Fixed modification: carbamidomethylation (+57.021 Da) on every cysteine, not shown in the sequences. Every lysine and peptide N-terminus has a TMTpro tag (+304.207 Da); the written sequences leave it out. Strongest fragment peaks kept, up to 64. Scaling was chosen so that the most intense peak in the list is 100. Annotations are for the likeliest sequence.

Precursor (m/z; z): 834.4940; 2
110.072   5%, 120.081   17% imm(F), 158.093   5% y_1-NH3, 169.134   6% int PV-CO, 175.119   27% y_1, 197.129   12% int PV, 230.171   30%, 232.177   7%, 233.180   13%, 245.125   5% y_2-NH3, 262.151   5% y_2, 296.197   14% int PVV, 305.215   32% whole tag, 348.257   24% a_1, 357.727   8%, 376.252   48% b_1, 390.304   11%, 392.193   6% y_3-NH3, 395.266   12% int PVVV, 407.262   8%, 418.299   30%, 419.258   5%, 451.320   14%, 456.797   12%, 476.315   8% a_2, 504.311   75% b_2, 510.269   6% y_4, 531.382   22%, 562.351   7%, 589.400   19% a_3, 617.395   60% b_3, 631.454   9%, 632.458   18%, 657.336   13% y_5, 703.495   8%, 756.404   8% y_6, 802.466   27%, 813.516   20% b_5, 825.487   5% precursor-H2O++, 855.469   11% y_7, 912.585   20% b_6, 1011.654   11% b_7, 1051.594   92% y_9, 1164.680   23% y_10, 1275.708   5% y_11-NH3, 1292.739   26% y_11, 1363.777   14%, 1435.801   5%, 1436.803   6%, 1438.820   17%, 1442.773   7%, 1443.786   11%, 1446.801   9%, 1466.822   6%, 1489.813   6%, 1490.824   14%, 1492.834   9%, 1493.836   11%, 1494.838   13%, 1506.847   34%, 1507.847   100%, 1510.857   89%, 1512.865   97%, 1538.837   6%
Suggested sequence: AQLPVVVFTFSR
ID confidence: secure
Close rivals: n/a
Modified residues: only the fixed ones | Calculated monoisotopic mass: 1666.9731 Da | Precursor mass error: +0.2 ppm | Cleavages seen: 9 of 11 | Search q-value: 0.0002 | Residues whose order the peaks leave open: P4-V5, T9-F10

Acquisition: Sample conditions: organism: Homo sapiens; influenza A virus; strain: A549; material: cells; fraction: F14. Protease for the digest: trypsin. Ions fragmented via HCD.